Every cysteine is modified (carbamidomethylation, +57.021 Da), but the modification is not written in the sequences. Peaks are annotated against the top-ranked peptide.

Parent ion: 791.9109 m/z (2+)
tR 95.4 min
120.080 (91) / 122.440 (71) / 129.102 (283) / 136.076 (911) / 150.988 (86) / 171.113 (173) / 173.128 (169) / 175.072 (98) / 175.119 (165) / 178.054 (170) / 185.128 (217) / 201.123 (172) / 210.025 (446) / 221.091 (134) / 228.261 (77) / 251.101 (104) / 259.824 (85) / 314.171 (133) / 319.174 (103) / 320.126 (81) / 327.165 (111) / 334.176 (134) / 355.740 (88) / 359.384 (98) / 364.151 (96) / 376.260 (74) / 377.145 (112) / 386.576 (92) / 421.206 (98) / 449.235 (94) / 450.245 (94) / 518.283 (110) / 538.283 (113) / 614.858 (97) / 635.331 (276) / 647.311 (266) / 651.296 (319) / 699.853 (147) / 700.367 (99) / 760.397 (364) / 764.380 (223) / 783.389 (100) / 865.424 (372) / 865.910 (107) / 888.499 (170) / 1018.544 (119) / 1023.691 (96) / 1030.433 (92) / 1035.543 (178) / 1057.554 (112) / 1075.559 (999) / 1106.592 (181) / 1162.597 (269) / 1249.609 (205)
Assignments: 120.08 -> imm F | 136.08 -> imm Y | 175.12 -> y1 | 185.13 -> b2 | 314.17 -> b3 | 319.17 -> y3 | 364.15 -> int(AEY) | 518.28 -> y9^2 | 635.33 -> y11^2 | 647.31 -> y6 | 699.85 -> y12^2 | 760.40 -> y7 | 888.50 -> y8 | 1018.54 -> y9-17 | 1035.54 -> y9 | 1106.59 -> y10
Likeliest peptide: IAEYAFKLAQESGR
How sure: 0.90
Runners-up: none found
Chemical formula: C71H111N19O22
Calculated monoisotopic mass: 1581.8151 Da
Precursor mass error: -5.0 ppm
Intensity explained: 36%
Bond coverage: 9 of 13
Measured neutral mass: 1581.807 Da
Further peaks fit a co-eluting peptide: IGYSSPLTLSDQSSK, 2+, precursor 791.90. Ions: 171.11 -> b2 | 334.18 -> b3 | 421.21 -> b4 | 449.24 -> y4 | 651.30 -> y6 | 764.38 -> y7 | 865.42 -> y8 | 1075.56 -> y10 | 1162.60 -> y11

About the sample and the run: The study's record names Homo sapiens and Mus musculus. The proteins had been digested by trypsin. MS/MS acquired on Q Exactive.